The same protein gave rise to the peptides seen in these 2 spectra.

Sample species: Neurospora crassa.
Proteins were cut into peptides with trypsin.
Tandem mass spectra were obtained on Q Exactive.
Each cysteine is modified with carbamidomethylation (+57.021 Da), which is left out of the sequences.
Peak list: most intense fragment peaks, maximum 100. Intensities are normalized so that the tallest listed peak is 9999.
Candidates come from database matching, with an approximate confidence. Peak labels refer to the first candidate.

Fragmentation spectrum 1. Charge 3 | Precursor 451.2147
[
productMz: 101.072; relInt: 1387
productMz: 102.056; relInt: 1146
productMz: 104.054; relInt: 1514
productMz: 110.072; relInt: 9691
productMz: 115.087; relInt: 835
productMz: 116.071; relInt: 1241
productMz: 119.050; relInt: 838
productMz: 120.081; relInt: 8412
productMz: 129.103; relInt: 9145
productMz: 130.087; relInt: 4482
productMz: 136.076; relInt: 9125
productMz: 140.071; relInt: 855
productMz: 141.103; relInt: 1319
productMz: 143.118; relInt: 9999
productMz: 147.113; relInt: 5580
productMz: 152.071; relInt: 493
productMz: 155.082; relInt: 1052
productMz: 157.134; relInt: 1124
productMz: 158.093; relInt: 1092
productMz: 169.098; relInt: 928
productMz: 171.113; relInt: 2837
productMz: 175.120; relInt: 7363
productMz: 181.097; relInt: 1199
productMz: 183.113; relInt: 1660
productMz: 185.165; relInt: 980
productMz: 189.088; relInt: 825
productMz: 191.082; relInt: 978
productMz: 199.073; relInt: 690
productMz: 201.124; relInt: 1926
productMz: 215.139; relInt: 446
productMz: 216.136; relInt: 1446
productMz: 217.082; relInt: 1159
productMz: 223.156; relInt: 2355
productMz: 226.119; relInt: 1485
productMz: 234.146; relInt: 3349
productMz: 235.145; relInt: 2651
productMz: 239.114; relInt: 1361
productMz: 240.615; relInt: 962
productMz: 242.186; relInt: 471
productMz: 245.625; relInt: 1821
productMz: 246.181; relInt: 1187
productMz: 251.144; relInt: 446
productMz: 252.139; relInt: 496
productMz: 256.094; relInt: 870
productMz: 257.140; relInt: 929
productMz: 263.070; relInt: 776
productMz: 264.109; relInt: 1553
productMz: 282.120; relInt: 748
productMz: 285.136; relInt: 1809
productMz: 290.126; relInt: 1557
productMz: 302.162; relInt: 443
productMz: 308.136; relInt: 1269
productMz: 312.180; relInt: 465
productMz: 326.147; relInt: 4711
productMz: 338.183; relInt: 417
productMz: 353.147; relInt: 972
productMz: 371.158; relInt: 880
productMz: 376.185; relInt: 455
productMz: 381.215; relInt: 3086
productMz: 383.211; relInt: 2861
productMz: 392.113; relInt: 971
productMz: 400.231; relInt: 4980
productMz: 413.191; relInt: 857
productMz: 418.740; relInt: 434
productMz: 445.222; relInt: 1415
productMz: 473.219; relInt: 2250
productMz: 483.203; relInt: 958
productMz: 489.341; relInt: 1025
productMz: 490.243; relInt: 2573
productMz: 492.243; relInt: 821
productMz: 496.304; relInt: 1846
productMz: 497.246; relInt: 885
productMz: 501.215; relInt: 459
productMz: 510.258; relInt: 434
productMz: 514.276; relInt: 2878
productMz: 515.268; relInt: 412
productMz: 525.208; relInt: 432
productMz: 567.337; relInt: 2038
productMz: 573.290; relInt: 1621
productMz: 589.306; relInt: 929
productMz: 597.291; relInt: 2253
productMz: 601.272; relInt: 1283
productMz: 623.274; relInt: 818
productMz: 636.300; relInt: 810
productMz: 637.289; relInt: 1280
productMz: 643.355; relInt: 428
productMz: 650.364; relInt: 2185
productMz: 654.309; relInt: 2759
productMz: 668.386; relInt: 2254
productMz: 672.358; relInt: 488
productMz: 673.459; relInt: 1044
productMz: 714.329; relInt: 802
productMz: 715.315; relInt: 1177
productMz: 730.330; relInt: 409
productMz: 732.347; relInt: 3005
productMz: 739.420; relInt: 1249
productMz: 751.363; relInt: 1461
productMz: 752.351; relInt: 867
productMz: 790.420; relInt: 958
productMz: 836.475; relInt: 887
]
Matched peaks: H immonium at 110.072, y1-H2O at 129.103, F immonium at 120.081, y1 at 147.113, b3 at 326.147, y1-NH3 at 130.087, y2 at 234.146, y3 at 381.215, y6 at 654.309, y5 at 597.291, b4 at 473.219, y7 at 751.363, y2-H2O at 216.136, a4 at 445.222, Q immonium at 101.072, b5 at 601.272, y6-NH3 at 637.289, b3-H2O at 308.136, E immonium at 102.056, PGSE internal at 371.158, b2 at 189.088, y4-H2O at 492.243, y6-H2O at 636.300, y7++ at 376.185, y4 at 510.258
ID: STHFQPGSEFSK
Probability correct: 0.99

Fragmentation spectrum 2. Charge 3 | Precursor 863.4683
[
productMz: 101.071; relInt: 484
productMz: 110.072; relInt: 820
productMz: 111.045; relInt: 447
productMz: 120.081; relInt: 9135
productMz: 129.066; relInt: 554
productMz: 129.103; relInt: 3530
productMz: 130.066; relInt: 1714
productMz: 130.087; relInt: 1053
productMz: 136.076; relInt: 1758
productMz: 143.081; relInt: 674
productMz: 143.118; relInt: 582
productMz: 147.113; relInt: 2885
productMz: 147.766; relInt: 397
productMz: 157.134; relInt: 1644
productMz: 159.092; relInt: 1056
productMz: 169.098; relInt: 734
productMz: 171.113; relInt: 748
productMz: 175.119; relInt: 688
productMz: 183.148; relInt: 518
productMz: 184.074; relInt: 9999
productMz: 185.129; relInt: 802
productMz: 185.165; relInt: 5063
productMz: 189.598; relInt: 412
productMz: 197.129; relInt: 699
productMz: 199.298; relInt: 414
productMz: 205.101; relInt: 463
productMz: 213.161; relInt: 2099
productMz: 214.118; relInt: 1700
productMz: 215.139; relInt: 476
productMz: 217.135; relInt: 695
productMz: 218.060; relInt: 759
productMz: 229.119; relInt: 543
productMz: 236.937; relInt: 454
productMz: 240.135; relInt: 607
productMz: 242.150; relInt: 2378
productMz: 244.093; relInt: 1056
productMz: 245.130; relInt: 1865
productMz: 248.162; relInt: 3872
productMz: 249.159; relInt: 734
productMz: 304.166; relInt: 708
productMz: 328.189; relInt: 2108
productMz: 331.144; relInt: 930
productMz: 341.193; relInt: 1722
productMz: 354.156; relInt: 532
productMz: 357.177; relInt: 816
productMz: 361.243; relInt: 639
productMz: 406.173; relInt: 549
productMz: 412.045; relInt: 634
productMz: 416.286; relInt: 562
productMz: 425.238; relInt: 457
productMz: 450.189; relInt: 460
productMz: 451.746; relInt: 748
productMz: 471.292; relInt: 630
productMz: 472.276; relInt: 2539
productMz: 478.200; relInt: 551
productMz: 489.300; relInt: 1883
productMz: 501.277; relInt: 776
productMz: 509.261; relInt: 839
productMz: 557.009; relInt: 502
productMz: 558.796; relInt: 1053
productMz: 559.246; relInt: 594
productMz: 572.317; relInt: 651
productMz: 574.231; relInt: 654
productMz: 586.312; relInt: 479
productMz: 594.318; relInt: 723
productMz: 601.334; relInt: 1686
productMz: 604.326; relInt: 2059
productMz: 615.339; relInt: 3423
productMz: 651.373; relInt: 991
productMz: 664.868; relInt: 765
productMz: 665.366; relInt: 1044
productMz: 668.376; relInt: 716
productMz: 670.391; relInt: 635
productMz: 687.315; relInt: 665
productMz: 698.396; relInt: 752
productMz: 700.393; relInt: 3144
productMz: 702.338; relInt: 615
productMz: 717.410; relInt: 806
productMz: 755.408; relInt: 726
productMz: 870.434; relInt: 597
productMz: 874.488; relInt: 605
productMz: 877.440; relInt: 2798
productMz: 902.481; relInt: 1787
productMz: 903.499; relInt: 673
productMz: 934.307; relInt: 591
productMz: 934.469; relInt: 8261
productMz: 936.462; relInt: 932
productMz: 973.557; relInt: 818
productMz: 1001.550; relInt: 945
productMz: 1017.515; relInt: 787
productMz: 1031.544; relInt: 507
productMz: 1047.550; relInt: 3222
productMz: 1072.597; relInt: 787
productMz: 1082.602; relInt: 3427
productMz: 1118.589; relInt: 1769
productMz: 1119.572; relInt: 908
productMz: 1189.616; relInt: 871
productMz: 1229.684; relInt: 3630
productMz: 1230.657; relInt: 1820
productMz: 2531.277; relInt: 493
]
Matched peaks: F immonium at 120.081, y8 at 934.469, a2 at 185.165, y2 at 248.162, b11 at 1229.684, y1-H2O at 129.103, b10 at 1082.602, b11++ at 615.339, y9 at 1047.550, b13++ at 700.393, y1 at 147.113, y7 at 877.440, y4-NH3 at 472.276, QI internal at 242.150, b3 at 328.189, b2 at 213.161, y5 at 604.326, y4 at 489.300, PF internal at 245.130, y10 at 1118.589, PSR internal at 341.193, AAA internal at 214.118, AI-CO internal at 157.134, DQ internal at 244.093, y1-NH3 at 130.087, b12++ iso1 at 665.366, IGC internal at 331.144, y11 at 1189.616, LDQ internal at 357.177, y6 at 717.410, AI internal at 185.129, b12++ at 664.868, GC internal at 218.060, PSRPFL internal at 698.396, LG internal at 171.113, b6 at 668.376, GFV internal at 304.166, IT-H2O internal at 197.129, PF-CO internal at 217.135, AA internal at 143.081, y17-H2O++ at 903.499, y3 at 361.243, y4-H2O at 471.292, LG-CO internal at 143.118, LD internal at 229.119, Q immonium at 101.071, y5-H2O at 586.312, IT internal at 215.139, b4 at 425.238
ID: VLDPSRPFLGFVAAAIGCLDQITK
Probability correct: 0.99

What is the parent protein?
CTP synthase (pyr-7, Q7RZV2).

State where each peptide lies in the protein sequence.
STHFQPGSEFSK (457-468), VLDPSRPFLGFVAAAIGCLDQITK (538-561).

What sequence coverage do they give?
They cover 36 of 579 residues (6%).